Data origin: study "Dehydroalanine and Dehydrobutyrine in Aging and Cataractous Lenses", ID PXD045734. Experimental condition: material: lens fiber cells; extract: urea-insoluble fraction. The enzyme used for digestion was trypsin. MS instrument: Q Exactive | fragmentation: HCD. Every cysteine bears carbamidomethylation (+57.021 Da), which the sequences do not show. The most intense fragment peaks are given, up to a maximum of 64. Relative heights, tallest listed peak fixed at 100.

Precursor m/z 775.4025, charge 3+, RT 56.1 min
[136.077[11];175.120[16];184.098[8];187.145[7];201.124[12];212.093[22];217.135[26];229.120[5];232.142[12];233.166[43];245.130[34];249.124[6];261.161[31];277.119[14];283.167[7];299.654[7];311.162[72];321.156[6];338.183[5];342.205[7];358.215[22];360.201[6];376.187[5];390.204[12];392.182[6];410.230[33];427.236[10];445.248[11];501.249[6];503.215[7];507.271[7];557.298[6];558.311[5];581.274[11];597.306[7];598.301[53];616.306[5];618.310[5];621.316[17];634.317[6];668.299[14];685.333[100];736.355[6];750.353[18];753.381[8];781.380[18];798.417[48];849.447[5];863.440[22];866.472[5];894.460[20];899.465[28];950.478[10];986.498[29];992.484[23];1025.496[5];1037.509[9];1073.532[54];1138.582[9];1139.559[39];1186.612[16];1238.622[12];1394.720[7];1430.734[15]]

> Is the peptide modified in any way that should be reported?
No, none to report.

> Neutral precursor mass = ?
Neutral mass: 2323.186 Da; formula: (m/z − 1.00728) × 3.

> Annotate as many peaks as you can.
175.120 (y1 +R) | 338.183 (y2 +Y) | 501.249 (y3 +Y) | 598.301 (y4 +P) | 299.654 (y4^2) | 685.333 (y5 +S) | 798.417 (y6 +I) | 899.465 (y7 +T) | 986.498 (y8 +S) | 1073.532 (y9 +S) | 1186.612 (y10 +L) | 1430.734 (y12 +PF) | 261.161 (b2 +LF) | 390.204 (b3 +E) | 668.299 (b5 +YD) | 781.380 (b6 +L) | 894.460 (b7 +L) | 1138.582 (b9 +PF) | 321.156 (y2-17) | 581.274 (y4-17) | 233.166 (a2) | 753.381 (a6) | 866.472 (a7) | 201.124 (int LS) | 217.135 (int PF-28) | 229.120 (int DL) | 245.130 (int PF) | 249.124 (int FE-28) | 277.119 (int FE) | 342.205 (int DLL) | 358.215 (int LPF) | 392.182 (int YDL) | 445.248 (int PFLS) | 136.077 (imm(Y))

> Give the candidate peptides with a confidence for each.
LFEYDLLPFLSSTISPYYR [99%]

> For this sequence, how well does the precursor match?
That is an error of +3.5 ppm, since the calculated m/z is 775.3998.